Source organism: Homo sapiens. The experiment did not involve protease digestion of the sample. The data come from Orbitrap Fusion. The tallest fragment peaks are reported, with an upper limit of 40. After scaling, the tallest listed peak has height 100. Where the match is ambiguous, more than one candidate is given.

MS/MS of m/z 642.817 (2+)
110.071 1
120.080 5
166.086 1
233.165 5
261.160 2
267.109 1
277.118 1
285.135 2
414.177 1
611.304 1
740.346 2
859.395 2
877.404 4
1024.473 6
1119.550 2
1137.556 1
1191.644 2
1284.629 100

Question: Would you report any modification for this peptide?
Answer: The answer is no.

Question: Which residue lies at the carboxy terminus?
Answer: Phenylalanine, symbol F.

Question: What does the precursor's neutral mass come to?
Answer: The calculation (m/z − 1.00728) × 2 returns 1283.619 Da.

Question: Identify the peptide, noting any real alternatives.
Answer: FIFHEKTSEF [99%]

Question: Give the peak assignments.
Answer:
166.086,y1+
611.304,y5+
740.346,y6+
877.404,y7+
1024.473,y8+
1137.556,y9+
261.160,b2+
1119.550,b9+
277.118,y2-H2O+
859.395,y7-H2O+
233.165,a2+
1284.629,precursor+
414.177,int(FHE)
110.071,imm H
120.080,imm F

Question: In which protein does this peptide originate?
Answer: Cationic amino acid transporter 2 (SLC7A2, P52569), residues 649 to 658.

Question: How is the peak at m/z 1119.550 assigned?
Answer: The peak at m/z 1119.550 comes from b9+, that is, the first 9 residues (FIFHEKTSE), charge 1+.

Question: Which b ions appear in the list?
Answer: b2 and b9.